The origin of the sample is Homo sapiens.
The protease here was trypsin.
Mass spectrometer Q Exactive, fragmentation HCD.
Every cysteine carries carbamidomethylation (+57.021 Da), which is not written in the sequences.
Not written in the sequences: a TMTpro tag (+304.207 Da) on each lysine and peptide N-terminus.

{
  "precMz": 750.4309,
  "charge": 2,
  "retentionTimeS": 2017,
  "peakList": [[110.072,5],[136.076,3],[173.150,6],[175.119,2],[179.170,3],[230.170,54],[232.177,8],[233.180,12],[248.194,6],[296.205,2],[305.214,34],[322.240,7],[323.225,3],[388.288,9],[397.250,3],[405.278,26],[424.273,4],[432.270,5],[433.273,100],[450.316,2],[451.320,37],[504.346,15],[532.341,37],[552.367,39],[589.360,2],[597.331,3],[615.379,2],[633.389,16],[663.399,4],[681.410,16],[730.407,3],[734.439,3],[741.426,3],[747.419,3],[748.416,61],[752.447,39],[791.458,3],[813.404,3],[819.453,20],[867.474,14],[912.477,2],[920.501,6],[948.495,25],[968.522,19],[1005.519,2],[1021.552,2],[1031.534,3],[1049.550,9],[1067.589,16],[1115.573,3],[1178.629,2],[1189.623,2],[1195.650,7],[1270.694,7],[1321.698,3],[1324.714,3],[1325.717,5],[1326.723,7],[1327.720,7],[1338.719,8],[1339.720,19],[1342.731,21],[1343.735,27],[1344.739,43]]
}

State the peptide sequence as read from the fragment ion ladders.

In neutral form, the 2+ precursor at m/z 750.4309 has a mass of 1498.847 Da.

Stepping through the y ions from the C-terminus, beginning from water plus a proton (19.018):
y1 451.320: +432.302 = K(+304.21)
y2 552.367: +101.047 = T
y3 681.410: +129.043 = E
y4 752.447: +71.037 = A
y5 867.474: +115.027 = D
y6 968.522: +101.048 = T
y7 1067.589: +99.067 = V
From the last y ion up to MH+: 432.27 = Q with the terminal +304.21

b ions, from the N-terminus, starting at a proton (1.007):
b1 433.273: +432.266 = Q with the terminal +304.21
b2 532.341: +99.068 = V
b3 633.389: +101.048 = T
b4 748.416: +115.027 = D
b5 819.453: +71.037 = A
b6 948.495: +129.042 = E
b7 1049.550: +101.055 = T
(MH+ - H2O) less the final b ion: 432.29 = K(+304.21)

The match is QVTDAETK (calculated mass 1498.849 Da).

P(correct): 99%
Annotated peaks:
| m/z | ion |
|---|---|
| 433.273 | b1 |
| 748.416 | b4 |
| 752.447 | y4 |
| 552.367 | y2 |
| 532.341 | b2 |
| 451.320 | y1 |
| 305.214 | intact tag |
| 405.278 | a1 |
| 948.495 | b6 |
| 819.453 | b5 |
| 968.522 | y6 |
| 633.389 | b3 |
| 681.410 | y3 |
| 1067.589 | y7 |
| 504.346 | a2 |
| 867.474 | y5 |
| 1049.550 | b7 |
| 920.501 | a6 |
| 663.399 | y3-H2O |
| 1031.534 | b7-H2O |
| 730.407 | b4-H2O |
| 741.426 | precursor-H2O^2 |
| 791.458 | a5 |
| 734.439 | y4-H2O |
| 615.379 | b3-H2O |
| 1021.552 | a7 |